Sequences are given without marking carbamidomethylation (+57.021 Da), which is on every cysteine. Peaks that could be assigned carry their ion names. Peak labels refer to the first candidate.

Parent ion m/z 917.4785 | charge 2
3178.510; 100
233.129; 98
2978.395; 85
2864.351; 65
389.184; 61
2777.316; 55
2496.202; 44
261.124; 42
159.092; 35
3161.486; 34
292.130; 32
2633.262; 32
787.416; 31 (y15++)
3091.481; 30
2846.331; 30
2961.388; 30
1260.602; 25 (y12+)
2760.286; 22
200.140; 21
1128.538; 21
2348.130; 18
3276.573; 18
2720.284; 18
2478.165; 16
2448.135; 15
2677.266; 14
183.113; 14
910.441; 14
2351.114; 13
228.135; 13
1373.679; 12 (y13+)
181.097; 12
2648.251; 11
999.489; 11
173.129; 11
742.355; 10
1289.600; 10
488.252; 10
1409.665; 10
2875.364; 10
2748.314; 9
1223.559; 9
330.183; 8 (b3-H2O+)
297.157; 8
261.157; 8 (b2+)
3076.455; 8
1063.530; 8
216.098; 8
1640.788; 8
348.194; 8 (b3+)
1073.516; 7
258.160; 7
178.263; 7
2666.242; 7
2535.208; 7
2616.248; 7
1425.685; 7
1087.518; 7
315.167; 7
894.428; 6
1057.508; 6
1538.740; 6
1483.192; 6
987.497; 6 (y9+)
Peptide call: IFSLLSGEGNITFNGHK
P(correct): 90%
Matched intensity: 7%
Bond coverage: 5 of 16
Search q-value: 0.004
Protein's organism: Mus musculus
Precursor neutral mass: 1832.942 Da
Residues the ladder does not order: I1-F2, S6-E8, G9-K17

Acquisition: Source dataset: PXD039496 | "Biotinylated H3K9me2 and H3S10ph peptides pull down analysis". Derived from Mus musculus. Recorded for this sample: strain: EGFP-SSC cell line; material: spermatogonial stem cell lysate; treatment: H3S10ph peptide bait; time: 48 h differentiation co-culture; extract: biotin-streptavidin peptide pull-down, on-bead digest. The proteins were cleaved with trypsin. The measurements were made on Orbitrap Fusion Lumos. The peak lists were processed by MaxQuant, which moves fragments of known charge to their 1+ m/z.